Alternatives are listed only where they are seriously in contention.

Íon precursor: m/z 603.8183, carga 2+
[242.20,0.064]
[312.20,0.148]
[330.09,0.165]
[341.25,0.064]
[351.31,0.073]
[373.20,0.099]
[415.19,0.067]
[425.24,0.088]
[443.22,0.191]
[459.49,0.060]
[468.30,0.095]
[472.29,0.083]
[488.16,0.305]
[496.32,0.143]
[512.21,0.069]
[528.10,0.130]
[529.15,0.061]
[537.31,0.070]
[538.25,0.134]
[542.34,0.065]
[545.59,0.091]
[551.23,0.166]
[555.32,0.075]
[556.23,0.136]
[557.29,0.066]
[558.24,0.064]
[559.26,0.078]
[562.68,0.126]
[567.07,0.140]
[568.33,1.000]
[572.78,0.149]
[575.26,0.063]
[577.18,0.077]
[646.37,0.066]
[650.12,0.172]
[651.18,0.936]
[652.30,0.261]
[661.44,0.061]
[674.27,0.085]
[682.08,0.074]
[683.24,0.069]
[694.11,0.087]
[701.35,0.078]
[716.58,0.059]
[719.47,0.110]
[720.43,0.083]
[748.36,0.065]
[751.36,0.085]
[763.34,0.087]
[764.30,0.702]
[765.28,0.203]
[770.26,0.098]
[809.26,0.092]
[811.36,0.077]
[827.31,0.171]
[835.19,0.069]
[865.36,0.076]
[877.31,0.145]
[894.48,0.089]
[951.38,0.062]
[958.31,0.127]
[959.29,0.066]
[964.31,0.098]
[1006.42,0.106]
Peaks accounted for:
y5	651.18
y6	764.30
y4	488.16
y5 13C	652.30
y6 13C	765.28
b4	443.22
b3	330.09
y7	877.31
b5	556.23
b5-H2O	538.25
b6	719.47
y8	1006.42
y3	373.20
b4-H2O	425.24
b6-H2O	701.35
a4	415.19
b5 13C	557.29
Possible sequences:
* LSEILYDSTR[+10.0083] - 0.99
Mods: a heavy SILAC label on R10
Molecular formula: C46[13C]6H85N9[15N]4O19
Share of listed intensity explained: 42%
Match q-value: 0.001
Taxon: Homo sapiens
Measured neutral mass: 1205.622 Da
Order not fixed by the main ion series: L1-S2, S8-R10

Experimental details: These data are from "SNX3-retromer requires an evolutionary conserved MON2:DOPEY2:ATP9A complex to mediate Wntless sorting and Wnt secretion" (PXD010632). The sample under study is from Homo sapiens. Sample details: strain: RPE-1; material: cell lysate; extract: GFP nanotrap immunoprecipitation; silac channels: GFP (light), GFP-SNX3 (medium), GFP-SNX12 (heavy). Digest: trypsin. Mass spectrometer LTQ Orbitrap Velos, fragmentation CID. The fragment scans are low resolution (about ±0.5 m/z).